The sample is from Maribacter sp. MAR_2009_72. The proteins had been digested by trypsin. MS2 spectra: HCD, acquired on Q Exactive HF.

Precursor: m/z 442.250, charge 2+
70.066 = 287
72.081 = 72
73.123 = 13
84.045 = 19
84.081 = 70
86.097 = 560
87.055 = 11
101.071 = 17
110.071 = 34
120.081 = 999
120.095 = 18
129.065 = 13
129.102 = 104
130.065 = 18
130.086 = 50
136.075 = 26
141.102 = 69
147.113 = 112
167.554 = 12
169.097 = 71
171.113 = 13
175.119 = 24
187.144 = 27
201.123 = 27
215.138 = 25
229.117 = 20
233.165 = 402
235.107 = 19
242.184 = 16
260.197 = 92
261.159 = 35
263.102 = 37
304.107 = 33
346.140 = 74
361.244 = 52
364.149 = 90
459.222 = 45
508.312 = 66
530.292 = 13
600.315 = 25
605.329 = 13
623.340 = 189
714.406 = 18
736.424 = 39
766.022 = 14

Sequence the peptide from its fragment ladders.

The precursor ion at m/z 442.250 carries charge 2+, so its neutral mass is 882.485 Da.

y ladder as read from the C-terminus, with water plus a proton (19.018) as the base:
y1 147.113: +128.095 = K
y2 260.197: +113.084 = L/I
y3 361.244: +101.047 = T
y4 508.312: +147.068 = F
y5 623.340: +115.028 = D
y6 736.424: +113.084 = L/I
Subtract the last y ion from the whole peptide (MH+): 147.07 = F

Peptide matched to the spectrum: FLDFTLK, computed mass 882.485 Da. These steps cannot tell L from I.

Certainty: secure, 99%
Fragment annotation: y_1 147.113; y_2 260.197; y_3 361.244; y_4 508.312; y_5 623.340; y_6 736.424; b_2 261.159; y_1-H2O 129.102; y_1-NH3 130.086; y_2-H2O 242.184; y_5-H2O 605.329; a_2 233.165; int TL-CO 187.144; int LD-CO 201.123; int TL 215.138; int LD 229.117; int DF-CO 235.107; int DF 263.102; int DFT-H2O 346.140; int DFT 364.149; immonium K-NH3 84.081; immonium L/I 86.097; immonium F 120.081